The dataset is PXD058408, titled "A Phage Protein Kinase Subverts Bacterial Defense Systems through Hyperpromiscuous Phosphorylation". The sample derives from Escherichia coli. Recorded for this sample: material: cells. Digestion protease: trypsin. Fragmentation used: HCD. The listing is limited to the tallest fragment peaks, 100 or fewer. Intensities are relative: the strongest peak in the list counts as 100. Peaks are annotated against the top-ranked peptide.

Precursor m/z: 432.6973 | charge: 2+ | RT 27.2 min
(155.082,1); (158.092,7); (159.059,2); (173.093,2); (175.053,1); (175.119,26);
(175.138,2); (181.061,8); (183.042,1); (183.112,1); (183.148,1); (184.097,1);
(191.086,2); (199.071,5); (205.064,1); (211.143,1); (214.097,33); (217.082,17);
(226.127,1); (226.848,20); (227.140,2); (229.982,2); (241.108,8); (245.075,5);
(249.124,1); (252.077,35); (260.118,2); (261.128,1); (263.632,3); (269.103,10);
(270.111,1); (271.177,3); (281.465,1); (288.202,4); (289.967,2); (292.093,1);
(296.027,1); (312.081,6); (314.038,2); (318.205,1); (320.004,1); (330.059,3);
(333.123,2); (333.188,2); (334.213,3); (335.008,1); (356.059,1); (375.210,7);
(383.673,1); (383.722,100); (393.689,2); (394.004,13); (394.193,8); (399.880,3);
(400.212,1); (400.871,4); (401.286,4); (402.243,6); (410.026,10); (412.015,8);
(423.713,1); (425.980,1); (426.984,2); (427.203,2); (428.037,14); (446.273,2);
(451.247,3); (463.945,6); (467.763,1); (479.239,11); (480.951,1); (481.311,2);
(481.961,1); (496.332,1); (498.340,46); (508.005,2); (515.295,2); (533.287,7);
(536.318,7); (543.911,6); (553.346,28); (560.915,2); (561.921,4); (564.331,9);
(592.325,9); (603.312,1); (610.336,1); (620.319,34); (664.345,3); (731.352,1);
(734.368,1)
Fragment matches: 175.119 [y1]; 288.202 [y2]; 402.243 [y3]; 533.287 [y4]; 620.319 [y5]; 245.075 [b2]; 158.092 [y1-NH3]; 271.177 [y2-NH3]; 731.352 [y6-H2O]; 217.082 [a2]
Assignment: DESMNIR
Match confidence: 99%
Not ruled out: none
PTMs: none
Calculated monoisotopic mass: 863.3807 Da
Precursor mass error: -0.8 ppm
Bond coverage: 5 of 6
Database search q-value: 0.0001
Species: Escherichia coli
Neutral mass: 863.380 Da
Residues whose order the peaks leave open: D1-E2